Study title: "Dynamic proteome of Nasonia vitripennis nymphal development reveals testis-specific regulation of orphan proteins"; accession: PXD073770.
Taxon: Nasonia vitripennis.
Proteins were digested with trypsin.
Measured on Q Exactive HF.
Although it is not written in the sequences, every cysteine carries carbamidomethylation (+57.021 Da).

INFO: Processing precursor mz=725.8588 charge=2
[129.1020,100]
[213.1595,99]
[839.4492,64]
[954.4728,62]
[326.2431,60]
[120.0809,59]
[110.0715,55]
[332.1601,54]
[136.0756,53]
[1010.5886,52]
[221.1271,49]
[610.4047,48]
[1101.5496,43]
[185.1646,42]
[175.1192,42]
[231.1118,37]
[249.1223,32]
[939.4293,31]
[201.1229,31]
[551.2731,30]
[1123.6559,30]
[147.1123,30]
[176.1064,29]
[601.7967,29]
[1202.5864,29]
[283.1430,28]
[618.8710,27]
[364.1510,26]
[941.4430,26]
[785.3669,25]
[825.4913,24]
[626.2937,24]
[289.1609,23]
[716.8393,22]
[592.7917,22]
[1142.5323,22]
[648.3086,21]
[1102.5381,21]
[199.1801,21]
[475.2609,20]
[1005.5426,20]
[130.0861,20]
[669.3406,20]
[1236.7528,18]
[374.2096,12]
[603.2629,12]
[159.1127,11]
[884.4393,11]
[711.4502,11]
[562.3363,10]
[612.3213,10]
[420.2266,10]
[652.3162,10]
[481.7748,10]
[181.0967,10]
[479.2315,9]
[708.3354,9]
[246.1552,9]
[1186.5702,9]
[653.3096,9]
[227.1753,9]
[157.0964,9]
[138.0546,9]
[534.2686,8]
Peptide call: FTTFDLGGHTQAR
Match probability: 99%
Molecular formula: C64H95N19O20; Calculated mass: 1449.7001 Da; Mass error: +2.0 ppm; Matched intensity: 40%; Backbone bonds with an ion: 11 of 12; Species: Nasonia vitripennis; Neutral mass: 1449.703 Da
Ion assignments:
| m/z | ion |
|---|---|
| 110.0715 | imm(H) |
| 120.0809 | imm(F) |
| 175.1192 | y1 |
| 221.1271 | a2 |
| 231.1118 | b2-H2O |
| 246.1552 | y2 |
| 249.1223 | b2 |
| 332.1601 | b3-H2O |
| 364.1510 | internal TFD |
| 374.2096 | y3 |
| 420.2266 | y8++ |
| 475.2609 | y4 |
| 479.2315 | b4-H2O |
| 551.2731 | y10++ |
| 592.7917 | y11-H2O++ |
| 601.7967 | y11++ |
| 612.3213 | y5 |
| 652.3162 | y12++ |
| 669.3406 | y6 |
| 839.4492 | y8 |
| 954.4728 | y9 |
| 1101.5496 | y10 |
| 1202.5864 | y11 |
Likely co-fragmented peptide: LVIIANNTPPLRK/2 at m/z 724.95, with y1 147.1123, b2 213.1595, b3 326.2431, y5 610.4047, y6 711.4502, y7 825.4913, y10 1123.6559